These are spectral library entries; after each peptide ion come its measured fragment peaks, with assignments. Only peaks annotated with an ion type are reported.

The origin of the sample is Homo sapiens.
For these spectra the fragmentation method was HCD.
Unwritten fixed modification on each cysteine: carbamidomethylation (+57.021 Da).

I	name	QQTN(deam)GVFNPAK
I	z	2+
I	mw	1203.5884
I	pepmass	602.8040
# m/z | relative abundance | Ion
129.103 | 0.10 | y1-H2O
130.087 | 0.03 | y1-NH3
147.114 | 0.32 | y1
212.104 | 0.10 | internal-NP
239.115 | 0.18 | b2-H2O
240.099 | 0.43 | b2-NH3
257.126 | 0.08 | b2
274.105 | 0.06 | internal-TN(deam)G
315.205 | 1.00 | y3
341.150 | 0.10 | b3-NH3
429.248 | 0.32 | y4
455.192 | 0.20 | b4-H2O
512.214 | 0.29 | b5-H2O
576.320 | 0.70 | y5
675.385 | 0.11 | y6
732.414 | 0.42 | y7
847.436 | 0.33 | y8
872.402 | 0.11 | b8-H2O
948.488 | 0.41 | y9
Reliability: 99%

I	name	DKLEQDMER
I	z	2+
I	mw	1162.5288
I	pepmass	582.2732
# m/z | relative abundance | Ion
175.119 | 0.20 | y1
226.119 | 0.39 | b2-H2O
227.102 | 0.08 | b2-NH3
243.134 | 0.01 | internal-LE
244.129 | 0.25 | b2
304.162 | 0.03 | y2
329.220 | 0.03 | a3
339.203 | 0.18 | b3-H2O
340.185 | 0.02 | b3-NH3
357.214 | 0.18 | b3
435.202 | 0.23 | y3
468.245 | 0.02 | b4-H2O
486.256 | 0.04 | b4
516.244 | 0.02 | y8-NH3 2+
524.759 | 0.16 | y8 2+
533.204 | 0.02 | y4-NH3
550.229 | 0.14 | y4
573.262 | 0.07 | precursor-H2O 2+
573.765 | 0.10 | precursor-NH3 2+
660.282 | 0.03 | y5-H2O
661.264 | 0.07 | y5-NH3
678.287 | 0.39 | y5
729.345 | 0.01 | b6
789.317 | 0.09 | y6-H2O
807.330 | 0.78 | y6
903.393 | 0.03 | y7-NH3
920.414 | 1.00 | y7
Reliability: 99%